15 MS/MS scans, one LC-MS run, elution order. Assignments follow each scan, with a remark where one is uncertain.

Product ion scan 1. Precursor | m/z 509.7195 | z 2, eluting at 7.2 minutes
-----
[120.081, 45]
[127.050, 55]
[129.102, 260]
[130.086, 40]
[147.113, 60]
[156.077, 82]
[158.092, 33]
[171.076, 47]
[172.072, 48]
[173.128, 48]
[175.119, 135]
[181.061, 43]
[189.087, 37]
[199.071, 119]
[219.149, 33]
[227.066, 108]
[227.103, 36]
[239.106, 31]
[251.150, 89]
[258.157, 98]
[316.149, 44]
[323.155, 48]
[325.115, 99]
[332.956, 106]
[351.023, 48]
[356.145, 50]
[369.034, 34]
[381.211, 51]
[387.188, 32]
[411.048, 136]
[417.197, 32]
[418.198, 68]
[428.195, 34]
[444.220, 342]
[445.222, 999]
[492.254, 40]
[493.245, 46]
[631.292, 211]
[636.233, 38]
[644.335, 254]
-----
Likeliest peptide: ESGNPEEEK
P(correct): 90%
Matched intensity: 19%; Protein match: Midasin (MDN1, Q9NU22)
Peak labels: {"y1-H2O": 129.102, "y1-NH3": 130.086, "y1": 147.113, "a2": 189.087, "b2-H2O": 199.071, "y5++": 316.149, "y3-H2O": 387.188, "y5": 631.292}

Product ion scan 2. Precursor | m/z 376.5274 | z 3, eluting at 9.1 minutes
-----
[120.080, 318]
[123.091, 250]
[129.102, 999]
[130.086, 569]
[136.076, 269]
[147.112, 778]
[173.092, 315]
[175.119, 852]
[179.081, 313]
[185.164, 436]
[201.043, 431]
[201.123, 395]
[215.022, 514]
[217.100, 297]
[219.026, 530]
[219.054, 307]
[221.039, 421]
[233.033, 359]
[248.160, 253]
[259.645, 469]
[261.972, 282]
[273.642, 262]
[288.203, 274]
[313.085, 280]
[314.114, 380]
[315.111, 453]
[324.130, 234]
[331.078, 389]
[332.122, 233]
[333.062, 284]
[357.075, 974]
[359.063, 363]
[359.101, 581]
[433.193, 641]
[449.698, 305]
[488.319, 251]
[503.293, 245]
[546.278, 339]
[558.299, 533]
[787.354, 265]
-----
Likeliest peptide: VLQGHEDTTK
P(correct): 90%
Matched intensity: 24%; Protein match: TBC1 domain family member 8 (TBC1D8, O95759)
Peak labels: {"y1-H2O": 129.102, "y1-NH3": 130.086, "y1": 147.112, "a2": 185.164, "y2": 248.160, "b5-NH3++": 259.645, "y8-NH3++": 449.698, "y7": 787.354}

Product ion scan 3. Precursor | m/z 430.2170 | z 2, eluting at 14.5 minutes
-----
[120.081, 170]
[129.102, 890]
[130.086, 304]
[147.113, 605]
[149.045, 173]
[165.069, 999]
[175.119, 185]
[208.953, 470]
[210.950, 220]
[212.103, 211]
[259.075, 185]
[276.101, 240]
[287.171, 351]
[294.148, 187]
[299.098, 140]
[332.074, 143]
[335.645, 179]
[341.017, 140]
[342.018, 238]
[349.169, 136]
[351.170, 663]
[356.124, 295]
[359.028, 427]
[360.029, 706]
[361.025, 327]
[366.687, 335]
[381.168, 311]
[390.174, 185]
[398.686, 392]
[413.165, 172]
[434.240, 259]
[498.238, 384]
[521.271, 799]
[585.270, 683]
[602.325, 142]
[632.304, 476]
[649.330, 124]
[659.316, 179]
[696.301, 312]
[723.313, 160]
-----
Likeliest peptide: GAEGPSSVR
P(correct): 90%
Matched intensity: 2%; Protein match: Ephrin type-B receptor 4 (EPHB4, P54760)
Peak labels: {"y1": 175.119, "y6": 602.325}

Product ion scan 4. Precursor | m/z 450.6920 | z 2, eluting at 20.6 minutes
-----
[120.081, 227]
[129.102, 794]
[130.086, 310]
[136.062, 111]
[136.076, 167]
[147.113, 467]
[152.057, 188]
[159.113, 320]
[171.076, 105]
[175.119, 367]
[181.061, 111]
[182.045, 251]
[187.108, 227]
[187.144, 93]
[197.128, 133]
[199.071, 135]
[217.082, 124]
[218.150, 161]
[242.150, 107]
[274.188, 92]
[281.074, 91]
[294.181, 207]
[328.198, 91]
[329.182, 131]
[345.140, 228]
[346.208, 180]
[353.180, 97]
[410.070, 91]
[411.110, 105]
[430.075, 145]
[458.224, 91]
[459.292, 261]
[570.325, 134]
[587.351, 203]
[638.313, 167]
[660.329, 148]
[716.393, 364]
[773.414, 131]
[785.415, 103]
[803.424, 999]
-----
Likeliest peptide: DM[Oxidation]NETFK
P(correct): 95%
Matched intensity: 27%; Protein match: CDK5 and ABL1 enzyme substrate 1 (CABLES1, Q8TDN4)
Peak labels: {"immonium F": 120.081, "y1-H2O": 129.102, "y1-NH3": 130.086, "y1": 147.113, "b2-CH4SO": 199.071, "y2": 294.181, "y5": 638.313}

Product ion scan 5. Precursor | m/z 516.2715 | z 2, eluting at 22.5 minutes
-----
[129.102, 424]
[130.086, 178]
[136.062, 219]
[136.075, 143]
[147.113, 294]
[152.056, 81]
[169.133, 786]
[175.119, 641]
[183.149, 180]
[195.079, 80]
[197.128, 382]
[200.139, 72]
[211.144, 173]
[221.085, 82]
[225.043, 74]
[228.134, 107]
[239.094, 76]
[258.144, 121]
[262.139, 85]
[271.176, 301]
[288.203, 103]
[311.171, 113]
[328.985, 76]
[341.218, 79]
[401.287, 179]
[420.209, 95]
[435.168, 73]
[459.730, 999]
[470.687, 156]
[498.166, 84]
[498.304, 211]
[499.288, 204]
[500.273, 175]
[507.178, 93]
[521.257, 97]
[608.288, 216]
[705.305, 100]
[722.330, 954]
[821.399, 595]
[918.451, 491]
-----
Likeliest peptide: IPVNSTGTDK
P(correct): 99%
Matched intensity: 64%; Protein match: Maternal embryonic leucine zipper kinase (MELK, Q14680)
Peak labels: {"y1-H2O": 129.102, "y1-NH3": 130.086, "y1": 147.113, "PV-CO internal": 169.133, "a2": 183.149, "PV internal": 197.128, "b2": 211.144, "y2": 262.139, "PVN internal": 311.171, "y4": 420.209, "y9++": 459.730, "y5": 521.257, "y6": 608.288, "y7-NH3": 705.305, "y7": 722.330, "y8": 821.399, "y9": 918.451}

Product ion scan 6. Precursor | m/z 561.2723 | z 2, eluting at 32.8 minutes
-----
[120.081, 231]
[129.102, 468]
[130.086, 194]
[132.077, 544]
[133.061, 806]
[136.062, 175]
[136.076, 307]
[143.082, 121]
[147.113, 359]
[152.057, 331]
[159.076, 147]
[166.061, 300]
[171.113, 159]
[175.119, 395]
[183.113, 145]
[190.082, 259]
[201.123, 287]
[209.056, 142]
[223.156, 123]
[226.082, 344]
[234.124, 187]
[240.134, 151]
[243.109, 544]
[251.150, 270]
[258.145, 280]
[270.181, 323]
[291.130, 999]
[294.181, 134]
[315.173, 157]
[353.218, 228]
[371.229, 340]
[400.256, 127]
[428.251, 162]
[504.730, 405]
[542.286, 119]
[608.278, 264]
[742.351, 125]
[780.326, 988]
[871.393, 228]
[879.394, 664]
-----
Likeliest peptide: IHENGYNFK
P(correct): 99%
Matched intensity: 23%
Peak labels: {"immonium F": 120.081, "y1-H2O": 129.102, "y1-NH3": 130.086, "immonium Y": 136.076, "y1": 147.113, "a2": 223.156, "b2": 251.150, "y2": 294.181, "y8++": 504.730, "y6": 742.351, "y7": 871.393}

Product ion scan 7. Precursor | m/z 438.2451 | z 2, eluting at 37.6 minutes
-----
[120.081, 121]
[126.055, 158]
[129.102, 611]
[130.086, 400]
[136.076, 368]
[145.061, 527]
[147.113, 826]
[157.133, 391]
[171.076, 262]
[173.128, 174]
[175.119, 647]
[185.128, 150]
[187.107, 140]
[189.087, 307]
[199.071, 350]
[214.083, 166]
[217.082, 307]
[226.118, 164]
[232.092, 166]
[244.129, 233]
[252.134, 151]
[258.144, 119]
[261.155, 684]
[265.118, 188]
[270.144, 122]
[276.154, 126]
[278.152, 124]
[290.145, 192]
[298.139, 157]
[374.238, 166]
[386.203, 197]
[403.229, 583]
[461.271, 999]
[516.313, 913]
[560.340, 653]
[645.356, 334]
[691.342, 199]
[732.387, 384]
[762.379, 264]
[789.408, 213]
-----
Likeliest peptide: ESVVSINK
P(correct): 99%
Matched intensity: 43%; Protein match: Tyrosine-protein kinase JAK1 (JAK1, P23458)
Peak labels: {"y1-H2O": 129.102, "y1-NH3": 130.086, "y1": 147.113, "a2": 189.087, "b2-H2O": 199.071, "b2": 217.082, "y2-NH3": 244.129, "y2": 261.155, "b3-H2O": 298.139, "y3": 374.238, "y4": 461.271, "y5": 560.340}

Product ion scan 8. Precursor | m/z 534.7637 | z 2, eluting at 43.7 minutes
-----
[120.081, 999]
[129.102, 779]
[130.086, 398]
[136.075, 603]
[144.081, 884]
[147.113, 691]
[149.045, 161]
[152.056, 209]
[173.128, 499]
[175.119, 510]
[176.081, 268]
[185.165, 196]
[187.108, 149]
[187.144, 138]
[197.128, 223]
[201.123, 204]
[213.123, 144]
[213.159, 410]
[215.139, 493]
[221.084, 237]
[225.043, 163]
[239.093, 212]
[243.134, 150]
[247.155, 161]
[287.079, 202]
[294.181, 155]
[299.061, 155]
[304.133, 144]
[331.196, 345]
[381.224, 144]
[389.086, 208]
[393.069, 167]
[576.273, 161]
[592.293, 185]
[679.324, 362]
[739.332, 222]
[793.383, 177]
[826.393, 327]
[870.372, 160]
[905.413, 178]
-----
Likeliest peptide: ELFSSSSPSK
P(correct): 99%
Matched intensity: 39%; Protein match: Mitochondrial import inner membrane translocase subunit Tim21 (TIMM21, Q9BVV7)
Peak labels: {"immonium F": 120.081, "y1-H2O": 129.102, "y1-NH3": 130.086, "y1": 147.113, "a2": 215.139, "b2": 243.134, "y3": 331.196, "y6": 592.293, "y7": 679.324, "y8": 826.393}

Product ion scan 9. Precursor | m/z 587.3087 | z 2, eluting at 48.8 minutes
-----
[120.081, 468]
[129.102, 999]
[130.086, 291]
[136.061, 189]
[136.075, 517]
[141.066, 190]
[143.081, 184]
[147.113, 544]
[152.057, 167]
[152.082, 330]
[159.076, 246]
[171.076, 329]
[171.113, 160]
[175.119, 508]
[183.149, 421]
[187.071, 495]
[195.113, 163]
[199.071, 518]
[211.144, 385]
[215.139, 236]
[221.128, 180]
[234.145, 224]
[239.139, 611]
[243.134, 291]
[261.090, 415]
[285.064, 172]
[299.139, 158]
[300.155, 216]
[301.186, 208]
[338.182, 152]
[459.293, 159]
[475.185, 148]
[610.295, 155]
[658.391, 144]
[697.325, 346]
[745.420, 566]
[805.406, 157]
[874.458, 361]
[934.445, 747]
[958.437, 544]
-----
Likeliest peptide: GELESAQAQIK
P(correct): 99%
Matched intensity: 30%; Protein match: Centrosomal protein of 135 kDa (CEP135, Q66GS9)
Peak labels: {"y1-H2O": 129.102, "y1-NH3": 130.086, "y1": 147.113, "a2": 159.076, "b2": 187.071, "b3": 300.155, "y4": 459.293, "y6": 658.391, "y7": 745.420, "y8": 874.458}

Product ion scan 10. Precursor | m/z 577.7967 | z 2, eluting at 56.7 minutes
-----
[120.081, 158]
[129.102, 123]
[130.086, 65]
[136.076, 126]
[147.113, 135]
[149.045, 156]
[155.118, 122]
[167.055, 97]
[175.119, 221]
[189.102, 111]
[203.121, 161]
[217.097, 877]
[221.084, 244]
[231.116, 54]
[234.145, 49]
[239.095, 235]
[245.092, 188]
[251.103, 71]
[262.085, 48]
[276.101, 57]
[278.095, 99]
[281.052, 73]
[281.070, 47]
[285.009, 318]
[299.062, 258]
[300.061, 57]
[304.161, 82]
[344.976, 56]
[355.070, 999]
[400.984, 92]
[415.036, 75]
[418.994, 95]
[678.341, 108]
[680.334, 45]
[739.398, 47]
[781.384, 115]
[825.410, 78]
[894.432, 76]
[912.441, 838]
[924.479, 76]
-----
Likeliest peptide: VMNATAYGISK
P(correct): 90%
Matched intensity: 12%; Protein match: Receptor-type tyrosine-protein kinase FLT3 (FLT3, P36888)
Peak labels: {"y1-H2O": 129.102, "y1-NH3": 130.086, "immonium Y": 136.076, "y1": 147.113, "a2": 203.121, "b2": 231.116, "y2": 234.145, "y7": 739.398, "y9": 924.479}

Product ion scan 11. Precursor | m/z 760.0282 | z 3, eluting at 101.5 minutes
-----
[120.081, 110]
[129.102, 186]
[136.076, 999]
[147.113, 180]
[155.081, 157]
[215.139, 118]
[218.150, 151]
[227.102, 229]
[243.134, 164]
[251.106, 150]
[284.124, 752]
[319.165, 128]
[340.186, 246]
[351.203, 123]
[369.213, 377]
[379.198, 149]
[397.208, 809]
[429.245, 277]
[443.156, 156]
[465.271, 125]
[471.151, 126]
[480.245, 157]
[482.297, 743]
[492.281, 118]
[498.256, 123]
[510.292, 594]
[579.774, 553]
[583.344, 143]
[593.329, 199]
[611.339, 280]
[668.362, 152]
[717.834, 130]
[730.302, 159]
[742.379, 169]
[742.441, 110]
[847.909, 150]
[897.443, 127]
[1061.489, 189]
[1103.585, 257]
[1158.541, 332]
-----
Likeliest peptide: SAPEGGTIIYMPPENYEPGQK
P(correct): 60%
Peak labels: {"y1-H2O": 129.102, "immonium Y": 136.076, "y1": 147.113, "PEG internal": 284.124, "y4": 429.245, "y10++": 579.774, "PPENYE internal": 730.302, "y9": 1061.489, "y10": 1158.541}

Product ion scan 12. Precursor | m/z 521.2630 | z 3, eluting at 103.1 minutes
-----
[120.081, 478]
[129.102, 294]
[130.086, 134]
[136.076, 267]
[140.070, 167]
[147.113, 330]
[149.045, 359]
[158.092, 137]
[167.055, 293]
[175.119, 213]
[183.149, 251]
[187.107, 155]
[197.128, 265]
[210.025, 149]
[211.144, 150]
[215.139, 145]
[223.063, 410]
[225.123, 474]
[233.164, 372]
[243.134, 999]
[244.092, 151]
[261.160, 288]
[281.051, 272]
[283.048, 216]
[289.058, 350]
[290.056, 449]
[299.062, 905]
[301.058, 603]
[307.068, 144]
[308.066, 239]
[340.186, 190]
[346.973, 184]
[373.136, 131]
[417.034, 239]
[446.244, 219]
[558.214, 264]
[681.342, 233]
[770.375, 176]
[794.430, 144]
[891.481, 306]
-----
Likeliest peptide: NEEQGIPLEYLEK
P(correct): 99%
Matched intensity: 21%; Protein match: Deoxycytidine kinase (DCK, P27707)
Peak labels: {"y1-H2O": 129.102, "y1-NH3": 130.086, "immonium Y": 136.076, "y1": 147.113, "b2": 244.092, "b3": 373.136, "y7++": 446.244, "b5": 558.214, "y5": 681.342, "y6": 794.430, "y7": 891.481}

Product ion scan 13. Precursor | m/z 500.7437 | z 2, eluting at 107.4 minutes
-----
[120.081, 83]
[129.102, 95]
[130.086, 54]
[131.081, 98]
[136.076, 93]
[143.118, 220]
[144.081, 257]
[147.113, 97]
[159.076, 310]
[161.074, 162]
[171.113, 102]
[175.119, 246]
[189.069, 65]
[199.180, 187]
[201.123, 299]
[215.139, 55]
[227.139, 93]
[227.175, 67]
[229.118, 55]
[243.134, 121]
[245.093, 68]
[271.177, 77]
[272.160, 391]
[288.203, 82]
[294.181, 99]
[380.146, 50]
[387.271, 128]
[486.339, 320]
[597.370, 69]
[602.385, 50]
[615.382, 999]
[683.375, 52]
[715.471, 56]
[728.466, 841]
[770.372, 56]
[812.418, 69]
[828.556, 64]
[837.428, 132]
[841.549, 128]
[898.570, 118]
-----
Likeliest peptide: GMEFLEFK
P(correct): 90%
Matched intensity: 12%; Protein match: Receptor-type tyrosine-protein kinase FLT3 (FLT3, P36888)
Peak labels: {"immonium F": 120.081, "y1-H2O": 129.102, "y1-NH3": 130.086, "y1": 147.113, "a2": 161.074, "b2": 189.069, "y2": 294.181, "y5": 683.375, "y6": 812.418}
Likely interfering peptide: TGLIEVVLR (2+, m/z 500.31): b2 159.076, y1 175.119, b3 272.160, y2 288.203, y3 387.271, y4 486.339, y5 615.382, y6 728.466, y7 841.549, y8 898.570

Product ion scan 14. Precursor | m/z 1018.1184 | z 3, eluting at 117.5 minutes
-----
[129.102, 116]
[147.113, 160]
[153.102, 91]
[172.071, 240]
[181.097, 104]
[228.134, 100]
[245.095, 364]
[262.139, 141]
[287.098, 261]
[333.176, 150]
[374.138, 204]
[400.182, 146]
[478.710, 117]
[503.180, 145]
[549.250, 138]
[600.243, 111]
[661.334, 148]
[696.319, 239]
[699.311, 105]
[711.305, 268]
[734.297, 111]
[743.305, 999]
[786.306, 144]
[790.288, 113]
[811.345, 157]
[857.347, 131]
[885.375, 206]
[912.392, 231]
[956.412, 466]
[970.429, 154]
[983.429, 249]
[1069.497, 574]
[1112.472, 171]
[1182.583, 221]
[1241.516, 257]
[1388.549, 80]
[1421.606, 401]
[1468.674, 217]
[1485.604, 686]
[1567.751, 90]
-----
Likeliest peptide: VPNDC[Carbamidomethyl]LGEALINGDVPM[Oxidation]EEATDFSEADK
P(correct): 99%
Matched intensity: 89%; Protein match: Serine/threonine-protein kinase D2 (PRKD2, Q9BZL6)
Peak labels: {"y1-H2O": 129.102, "y1": 147.113, "NG internal": 172.071, "IN internal": 228.134, "PM[Oxidation] internal": 245.095, "y2": 262.139, "NGD internal": 287.098, "y3": 333.176, "PM[Oxidation]E internal": 374.138, "INGD internal": 400.182, "PM[Oxidation]EE internal": 503.180, "y5": 549.250, "PNDC[Carbamidomethyl]L internal": 600.243, "y6": 696.319, "b6": 699.311, "y13-CH4SO++": 711.305, "y13-H2O++": 734.297, "y13++": 743.305, "y7": 811.345, "b8": 885.375, "y8": 912.392, "b9": 956.412, "y9": 983.429, "b10": 1069.497, "y10": 1112.472, "b11": 1182.583, "y11": 1241.516, "y12": 1388.549, "y13-CH4SO": 1421.606, "b14": 1468.674, "y13": 1485.604, "b15": 1567.751}

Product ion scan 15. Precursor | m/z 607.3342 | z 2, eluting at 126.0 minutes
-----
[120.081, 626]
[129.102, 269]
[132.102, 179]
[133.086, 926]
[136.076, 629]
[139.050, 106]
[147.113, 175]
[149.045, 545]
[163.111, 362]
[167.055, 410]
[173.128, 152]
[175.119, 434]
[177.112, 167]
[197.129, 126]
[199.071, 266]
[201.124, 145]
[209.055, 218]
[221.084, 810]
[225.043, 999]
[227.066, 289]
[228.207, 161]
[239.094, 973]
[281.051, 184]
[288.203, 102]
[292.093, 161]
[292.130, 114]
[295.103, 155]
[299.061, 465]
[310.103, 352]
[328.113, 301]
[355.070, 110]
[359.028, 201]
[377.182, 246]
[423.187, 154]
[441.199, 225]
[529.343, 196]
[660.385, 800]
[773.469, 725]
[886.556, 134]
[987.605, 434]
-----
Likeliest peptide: [Gln->pyro-Glu]-QDMLTLQIIR
P(correct): 90%
Matched intensity: 14%; Protein match: Phosphatidylinositol 4,5-bisphosphate 3-kinase catalytic subunit alpha isoform (PIK3CA, P42336)
Peak labels: {"y1": 175.119, "a2": 199.071, "b2-H2O": 209.055, "b2": 227.066, "y2": 288.203, "y4": 529.343, "y8": 987.605}

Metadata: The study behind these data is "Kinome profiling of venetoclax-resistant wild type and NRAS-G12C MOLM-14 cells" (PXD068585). Sample from Homo sapiens. Recorded for this sample: strain: MOLM-14; material: cells; genotype: NRAS G12C; extract: multiplexed kinase inhibitor bead enrichment. enzyme=trypsin. Tandem mass spectra were obtained on Q Exactive HF by means of HCD fragmentation.